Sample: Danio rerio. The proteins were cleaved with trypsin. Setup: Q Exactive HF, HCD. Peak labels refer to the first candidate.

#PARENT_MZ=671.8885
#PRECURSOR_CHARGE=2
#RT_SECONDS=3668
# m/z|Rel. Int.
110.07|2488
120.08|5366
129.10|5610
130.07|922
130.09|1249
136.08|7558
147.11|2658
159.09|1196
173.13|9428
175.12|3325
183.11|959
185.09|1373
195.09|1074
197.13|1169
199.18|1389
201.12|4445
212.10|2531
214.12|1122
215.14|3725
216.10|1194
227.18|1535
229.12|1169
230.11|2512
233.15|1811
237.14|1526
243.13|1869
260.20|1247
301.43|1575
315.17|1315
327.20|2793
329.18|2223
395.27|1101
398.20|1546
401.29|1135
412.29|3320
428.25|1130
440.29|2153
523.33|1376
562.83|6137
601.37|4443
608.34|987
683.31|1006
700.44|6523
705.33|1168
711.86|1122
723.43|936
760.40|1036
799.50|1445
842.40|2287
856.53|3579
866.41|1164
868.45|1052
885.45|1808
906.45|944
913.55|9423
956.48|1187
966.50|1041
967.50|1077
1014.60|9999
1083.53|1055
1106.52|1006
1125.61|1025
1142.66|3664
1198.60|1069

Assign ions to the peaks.
173.13	a(2)
175.12	y(1)
183.11	b(2)-H2O
199.18	II-CO internal
201.12	b(2)
212.10	QT-H2O internal
214.12	GGV internal
215.14	EI-CO internal
216.10	TGG internal
227.18	II internal
230.11	QT internal
243.13	EI internal
315.17	TGGV internal
327.20	GVVA internal
329.18	b(3)
401.29	y(3)
562.83	y(11)-H2O++
601.37	y(5)
700.44	y(6)
799.50	y(7)
856.53	y(8)
913.55	y(9)
1014.60	y(10)
1125.61	y(11)-NH3
1142.66	y(11)

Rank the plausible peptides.
SIQTGGVVAEIIR
Confidence: 0.99
Runners-up: -

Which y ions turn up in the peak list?
y1, y3, y5, y6, y7, y8, y9, y10 and y11.

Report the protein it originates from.
Nucleolar protein 56 (nop56, Q6DRE5), residues 112 to 124.